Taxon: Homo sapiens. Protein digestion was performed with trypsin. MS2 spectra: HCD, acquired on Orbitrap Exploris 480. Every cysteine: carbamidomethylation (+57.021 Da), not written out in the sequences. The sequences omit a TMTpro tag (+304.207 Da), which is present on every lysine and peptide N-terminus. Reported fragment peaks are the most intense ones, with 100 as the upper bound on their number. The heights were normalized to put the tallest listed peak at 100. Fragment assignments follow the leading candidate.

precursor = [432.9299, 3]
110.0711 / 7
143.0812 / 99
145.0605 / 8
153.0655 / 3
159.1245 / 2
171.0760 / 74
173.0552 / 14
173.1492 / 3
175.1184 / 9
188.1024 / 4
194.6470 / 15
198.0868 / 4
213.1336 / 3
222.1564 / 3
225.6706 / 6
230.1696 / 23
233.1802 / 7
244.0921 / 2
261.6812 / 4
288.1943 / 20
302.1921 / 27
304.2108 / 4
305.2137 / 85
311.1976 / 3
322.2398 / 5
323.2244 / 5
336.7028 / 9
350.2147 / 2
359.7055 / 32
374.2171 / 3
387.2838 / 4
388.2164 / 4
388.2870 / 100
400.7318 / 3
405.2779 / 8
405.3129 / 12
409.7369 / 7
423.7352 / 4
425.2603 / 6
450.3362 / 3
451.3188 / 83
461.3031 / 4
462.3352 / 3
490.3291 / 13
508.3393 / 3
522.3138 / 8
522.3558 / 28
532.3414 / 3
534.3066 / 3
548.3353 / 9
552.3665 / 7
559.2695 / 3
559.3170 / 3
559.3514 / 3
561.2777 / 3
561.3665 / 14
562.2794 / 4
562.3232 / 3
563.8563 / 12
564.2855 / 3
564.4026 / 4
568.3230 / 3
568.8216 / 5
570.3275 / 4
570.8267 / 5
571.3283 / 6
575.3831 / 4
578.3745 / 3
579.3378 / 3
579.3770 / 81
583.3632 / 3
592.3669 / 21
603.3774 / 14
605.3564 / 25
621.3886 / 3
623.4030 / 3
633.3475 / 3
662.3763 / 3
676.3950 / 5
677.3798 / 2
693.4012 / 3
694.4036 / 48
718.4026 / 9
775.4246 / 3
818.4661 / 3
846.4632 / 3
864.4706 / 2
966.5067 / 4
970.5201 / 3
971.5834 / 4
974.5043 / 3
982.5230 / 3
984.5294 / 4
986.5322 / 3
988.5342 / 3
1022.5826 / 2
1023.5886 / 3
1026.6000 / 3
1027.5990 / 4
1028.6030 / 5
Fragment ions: 305.21 (cleaved tag), 451.32 (y1), 579.38 (y3), 522.36 (y2), 561.37 (y3-18), 718.40 (b5), 261.68 (y2^2+), 846.46 (b7), 374.22 (y5-18^2+), 532.34 (b3), 818.47 (a7), 775.42 (b6)
Top candidate: GGIEGGAK
Confidence: 0.80
Competing matches: none
Observed mass: 1295.768 Da